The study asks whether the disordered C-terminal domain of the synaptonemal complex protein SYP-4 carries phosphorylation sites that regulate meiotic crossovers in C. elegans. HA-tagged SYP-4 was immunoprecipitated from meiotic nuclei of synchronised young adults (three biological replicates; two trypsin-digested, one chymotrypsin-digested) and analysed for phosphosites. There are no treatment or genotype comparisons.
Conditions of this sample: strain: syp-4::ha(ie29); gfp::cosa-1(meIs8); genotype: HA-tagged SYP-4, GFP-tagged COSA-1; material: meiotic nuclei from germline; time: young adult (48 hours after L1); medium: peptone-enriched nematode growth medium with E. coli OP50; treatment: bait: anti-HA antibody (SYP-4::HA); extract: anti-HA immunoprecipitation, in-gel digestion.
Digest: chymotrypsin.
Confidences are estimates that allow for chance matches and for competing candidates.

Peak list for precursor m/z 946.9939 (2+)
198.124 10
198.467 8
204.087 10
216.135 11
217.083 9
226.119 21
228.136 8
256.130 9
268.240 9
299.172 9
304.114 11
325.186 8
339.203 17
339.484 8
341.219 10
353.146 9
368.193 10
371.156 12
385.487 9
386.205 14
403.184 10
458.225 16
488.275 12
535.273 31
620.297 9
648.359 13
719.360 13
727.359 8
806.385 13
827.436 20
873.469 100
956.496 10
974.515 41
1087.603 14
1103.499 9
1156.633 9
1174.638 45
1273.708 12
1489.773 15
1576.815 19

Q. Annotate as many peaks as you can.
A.
198.124	PQ-CO internal
216.135	SK internal
217.083	SE internal
226.119	PQ internal
299.172	b3-H2O+
304.114	SSE internal
339.203	PQI internal
386.205	b4-H2O+
403.184	SSEV internal
458.225	QISE internal
535.273	y5+
620.297	b6+
648.359	y6+
719.360	b7+
806.385	b8+
873.469	y8+
956.496	y9-H2O+
974.515	y9+
1087.603	y10+
1156.633	y11-H2O+
1174.638	y11+
1273.708	y12+
1489.773	y14+
1576.815	y15+

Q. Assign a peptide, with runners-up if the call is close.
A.
* TSKSSEVSITPQISETAK [secure, 99%]

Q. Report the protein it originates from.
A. Synaptonemal complex protein 4 (syp-4, Q9N5K3), residues 289 to 306.

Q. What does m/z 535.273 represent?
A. You are looking at y5+ at m/z 535.273, which corresponds to the last 5 residues (SETAK), charge 1+.